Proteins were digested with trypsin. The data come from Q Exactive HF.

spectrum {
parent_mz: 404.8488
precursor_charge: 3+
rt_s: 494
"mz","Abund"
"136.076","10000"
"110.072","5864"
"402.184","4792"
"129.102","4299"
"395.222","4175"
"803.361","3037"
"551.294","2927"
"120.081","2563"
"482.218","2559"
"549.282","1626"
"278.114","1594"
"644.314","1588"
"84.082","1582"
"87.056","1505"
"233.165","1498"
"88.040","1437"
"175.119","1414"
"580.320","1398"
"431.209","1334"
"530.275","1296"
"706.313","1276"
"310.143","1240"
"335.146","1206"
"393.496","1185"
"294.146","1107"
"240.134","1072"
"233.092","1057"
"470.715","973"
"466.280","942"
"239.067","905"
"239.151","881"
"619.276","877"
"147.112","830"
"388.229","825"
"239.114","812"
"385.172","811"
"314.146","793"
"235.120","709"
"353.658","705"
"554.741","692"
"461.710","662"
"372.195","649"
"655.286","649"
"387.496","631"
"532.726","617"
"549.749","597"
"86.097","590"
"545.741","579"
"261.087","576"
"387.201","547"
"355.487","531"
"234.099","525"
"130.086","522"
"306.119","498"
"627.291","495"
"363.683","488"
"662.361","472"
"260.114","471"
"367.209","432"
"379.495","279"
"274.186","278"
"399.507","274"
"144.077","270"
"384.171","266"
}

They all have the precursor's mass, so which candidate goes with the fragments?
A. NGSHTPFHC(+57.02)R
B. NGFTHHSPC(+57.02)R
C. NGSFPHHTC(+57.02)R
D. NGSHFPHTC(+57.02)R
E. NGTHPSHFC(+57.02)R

It's E: NGTHPSHFC(+57.02)R.

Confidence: 0.99
Fragment ions: 87.056 -> a1, 110.072 -> imm H, 120.081 -> imm F, 144.077 -> a2, 175.119 -> y1, 310.143 -> y4^2, 314.146 -> y7^3, 335.146 -> y2, 353.658 -> y5^2, 402.184 -> y6^2, 461.710 -> y7-18^2, 470.715 -> y7^2, 482.218 -> y3, 549.749 -> y9^2, 619.276 -> y4, 706.313 -> y5, 803.361 -> y6